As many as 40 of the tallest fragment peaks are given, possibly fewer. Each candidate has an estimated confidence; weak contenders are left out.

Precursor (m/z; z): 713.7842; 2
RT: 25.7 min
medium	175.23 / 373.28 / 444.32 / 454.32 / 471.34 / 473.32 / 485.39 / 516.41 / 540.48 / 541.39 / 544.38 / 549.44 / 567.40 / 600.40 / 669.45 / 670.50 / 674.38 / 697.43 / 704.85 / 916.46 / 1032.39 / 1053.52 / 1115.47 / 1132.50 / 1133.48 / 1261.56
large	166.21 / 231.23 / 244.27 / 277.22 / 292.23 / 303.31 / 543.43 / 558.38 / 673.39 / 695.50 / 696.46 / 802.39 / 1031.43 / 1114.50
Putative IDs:
* KEDANDENDTEF [99%]
Modifications: none
Molecular formula: C57H83N15O28
Calculated mass: 1425.5532 Da
Cleavages seen: 9 of 11
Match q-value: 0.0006
Residues the ladder does not order: K1-D3
Peaks accounted for: y1 at 166.21, y2-H2O at 277.22, b3 at 373.28, b4 at 444.32, b9++ at 516.41, b5 at 558.38, b6 at 673.39, precursor-H2O++ at 704.85, b7 at 802.39, b8 at 916.46, b9 at 1031.43, b9 13C at 1032.39, b10-H2O at 1114.50, b10 at 1132.50, b10 13C at 1133.48, b11 at 1261.56

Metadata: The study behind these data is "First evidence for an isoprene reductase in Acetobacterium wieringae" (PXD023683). The sample: organism: enrichment culture (Acetobacterium wieringae and Comamonas sp.); material: cells; medium: H2/bicarbonate minimal medium; treatment: no isoprene; time: 10 days. Enzymatic digestion was performed using trypsin. Measured on Orbitrap Fusion Lumos (HCD). Fragment m/z values are accurate only to about 0.5.